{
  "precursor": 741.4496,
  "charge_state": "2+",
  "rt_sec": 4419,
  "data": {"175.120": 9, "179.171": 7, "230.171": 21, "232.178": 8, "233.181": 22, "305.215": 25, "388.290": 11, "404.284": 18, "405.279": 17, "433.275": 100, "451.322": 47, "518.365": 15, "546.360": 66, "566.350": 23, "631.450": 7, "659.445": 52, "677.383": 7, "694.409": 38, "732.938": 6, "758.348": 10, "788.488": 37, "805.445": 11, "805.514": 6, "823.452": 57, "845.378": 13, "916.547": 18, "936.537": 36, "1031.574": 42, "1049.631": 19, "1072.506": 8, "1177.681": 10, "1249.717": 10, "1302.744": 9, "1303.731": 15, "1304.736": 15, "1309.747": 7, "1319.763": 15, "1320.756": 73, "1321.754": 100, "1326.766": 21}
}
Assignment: [+304.2071]-QIIEQDK[+304.2071]
Assignment confidence: almost certain
Modifications: a TMTpro tag on the N-terminus and a TMTpro tag on K7
Precursor error: +6.7 ppm
Intensity explained: 60%
Cleavages seen: 6 of 6
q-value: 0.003
From protein: Tight junction protein 2 (Tjp2, Q9Z0U1)
Organism: Mus musculus
Measured neutral mass: 1480.885 Da
Interpreted peaks: 451.322 y(1), 566.350 y(2), 694.409 y(3), 823.452 y(4), 936.537 y(5), 1049.631 y(6), 433.275 b(1), 546.360 b(2), 659.445 b(3), 788.488 b(4), 916.547 b(5), 1031.574 b(6), 677.383 y(3)-NH3, 805.445 y(4)-H2O, 405.279 a(1), 518.365 a(2), 631.450 a(3), 732.938 prec-NH3++, 305.215 intact tag

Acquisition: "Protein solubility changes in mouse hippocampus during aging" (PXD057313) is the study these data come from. Sample organism: Mus musculus. The study examines how protein solubility changes in the mouse hippocampus during aging, profiling soluble and insoluble protein fractions. Samples from different ages and fractions were labelled with 18-plex TMT, pooled, and fractionated by basic pH reverse phase chromatography, so each run holds all conditions. Proteolysis: trypsin. Acquired on Orbitrap Exploris 480 with HCD.